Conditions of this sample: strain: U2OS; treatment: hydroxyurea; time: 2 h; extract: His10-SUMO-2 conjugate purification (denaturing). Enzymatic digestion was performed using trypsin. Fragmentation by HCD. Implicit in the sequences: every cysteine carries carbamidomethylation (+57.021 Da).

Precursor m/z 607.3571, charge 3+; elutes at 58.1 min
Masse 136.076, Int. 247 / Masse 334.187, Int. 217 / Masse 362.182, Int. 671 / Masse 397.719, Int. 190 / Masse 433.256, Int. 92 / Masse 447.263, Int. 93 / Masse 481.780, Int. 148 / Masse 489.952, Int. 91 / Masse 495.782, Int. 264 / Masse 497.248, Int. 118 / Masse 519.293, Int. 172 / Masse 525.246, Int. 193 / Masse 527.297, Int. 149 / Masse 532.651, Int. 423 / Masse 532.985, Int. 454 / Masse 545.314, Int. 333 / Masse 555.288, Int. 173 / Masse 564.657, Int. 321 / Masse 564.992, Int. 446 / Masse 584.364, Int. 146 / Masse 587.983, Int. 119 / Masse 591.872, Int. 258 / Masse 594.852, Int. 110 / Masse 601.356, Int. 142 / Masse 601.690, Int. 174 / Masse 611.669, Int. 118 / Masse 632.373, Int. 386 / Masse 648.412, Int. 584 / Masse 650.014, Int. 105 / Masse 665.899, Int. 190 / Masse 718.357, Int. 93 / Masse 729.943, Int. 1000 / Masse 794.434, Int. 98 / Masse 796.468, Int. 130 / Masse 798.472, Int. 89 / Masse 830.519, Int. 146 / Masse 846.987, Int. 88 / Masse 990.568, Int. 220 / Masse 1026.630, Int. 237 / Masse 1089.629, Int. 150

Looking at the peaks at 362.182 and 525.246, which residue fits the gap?
The gap comes to 163.064. The residue that fits is tyrosine (Y), residue mass 163.063.

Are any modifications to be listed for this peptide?
Yes, the peptide bears cyclisation to pyroglutamate on the N-terminus.

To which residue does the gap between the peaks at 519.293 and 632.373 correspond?
The match is leucine or isoleucine (L/I): gap 113.080, residue mass 113.084.

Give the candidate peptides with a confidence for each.
[-17.0265]-QLHYLRPVVVLERSK (0.99)

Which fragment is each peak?
136.076 = imm(Y); 334.187 = a3; 362.182 = b3; 397.719 = b6++; 433.256 = internal-YLR; 495.782 = b8++; 497.248 = a4; 519.293 = y4; 525.246 = b4; 527.297 = internal-LHYL; 532.651 = y13+++; 532.985 = y13+++ iso1; 545.314 = b9++; 591.872 = y10++; 594.852 = b10++; 601.356 = parent-H2O+++; 601.690 = parent-H2O+++ iso1; 632.373 = y5; 648.412 = y11++; 729.943 = y12++; 794.434 = b6; 798.472 = y13++; 830.519 = y7; 1026.630 = y9; 1089.629 = b9